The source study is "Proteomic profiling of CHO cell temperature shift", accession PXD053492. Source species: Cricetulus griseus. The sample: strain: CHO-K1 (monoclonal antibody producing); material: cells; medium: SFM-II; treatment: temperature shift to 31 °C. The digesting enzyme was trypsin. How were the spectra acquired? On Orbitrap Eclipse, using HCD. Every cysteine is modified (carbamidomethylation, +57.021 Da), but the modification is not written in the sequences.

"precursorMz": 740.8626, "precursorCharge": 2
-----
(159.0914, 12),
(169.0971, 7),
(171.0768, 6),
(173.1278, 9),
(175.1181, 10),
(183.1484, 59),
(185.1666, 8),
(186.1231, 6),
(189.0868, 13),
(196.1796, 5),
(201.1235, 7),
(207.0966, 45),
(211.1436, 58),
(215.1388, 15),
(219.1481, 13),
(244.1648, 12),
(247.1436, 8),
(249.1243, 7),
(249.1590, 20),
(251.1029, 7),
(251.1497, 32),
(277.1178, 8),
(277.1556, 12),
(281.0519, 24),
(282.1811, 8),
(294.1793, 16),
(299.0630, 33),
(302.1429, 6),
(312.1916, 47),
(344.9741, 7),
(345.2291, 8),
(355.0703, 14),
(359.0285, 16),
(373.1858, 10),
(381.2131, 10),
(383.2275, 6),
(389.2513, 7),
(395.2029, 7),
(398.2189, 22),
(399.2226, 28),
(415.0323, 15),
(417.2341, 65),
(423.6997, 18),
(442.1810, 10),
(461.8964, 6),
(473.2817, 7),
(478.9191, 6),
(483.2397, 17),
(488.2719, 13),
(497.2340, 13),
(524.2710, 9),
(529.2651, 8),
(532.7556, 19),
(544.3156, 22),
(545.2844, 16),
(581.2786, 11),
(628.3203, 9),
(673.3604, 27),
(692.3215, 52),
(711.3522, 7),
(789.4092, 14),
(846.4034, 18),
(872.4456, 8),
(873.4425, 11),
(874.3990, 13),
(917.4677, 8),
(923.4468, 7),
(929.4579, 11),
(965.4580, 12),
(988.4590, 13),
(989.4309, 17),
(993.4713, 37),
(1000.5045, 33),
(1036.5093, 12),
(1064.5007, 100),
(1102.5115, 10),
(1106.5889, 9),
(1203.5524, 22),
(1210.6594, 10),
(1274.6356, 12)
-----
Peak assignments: y2 +TS (207.0966), y4 +PL (417.2341), y5 +A (488.2719), y8 +PGF (789.4092), b2 +LH (251.1497), b3 +F (398.2189), b4 +F (545.2844), b5 +M(ox) (692.3215), b7 +PG (846.4034), b7++ (423.6997), b8 +F (993.4713), b8++ (497.2340), b9 +A (1064.5007), b9++ (532.7556), b10++ +P (581.2786), b11 +L (1274.6356), y2-H2O (189.0868), y4-H2O (399.2226), y9-CH4SO (872.4456), b5-CH4SO (628.3203), b9-CH4SO (1000.5045), a9 (1036.5093), internal APL (282.1811), internal PLT-H2O (294.1793), internal PLT (312.1916), internal PGFA (373.1858), internal APLT (383.2275), internal FFM(ox) (442.1810)
Plausible peptides:
1. LHFFM(ox)PGFAPLTS, 0.99
PTMs: oxidation on M5 | Elemental formula: C72H101N15O17S | Calculated mass: 1479.7221 Da | Cleavages seen: 9 of 12 | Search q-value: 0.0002 | Neutral mass: 1479.711 Da | Specificity: one end was not made by the enzyme | Stretches of unproven order: L1-H2, P6-G7, T12-S13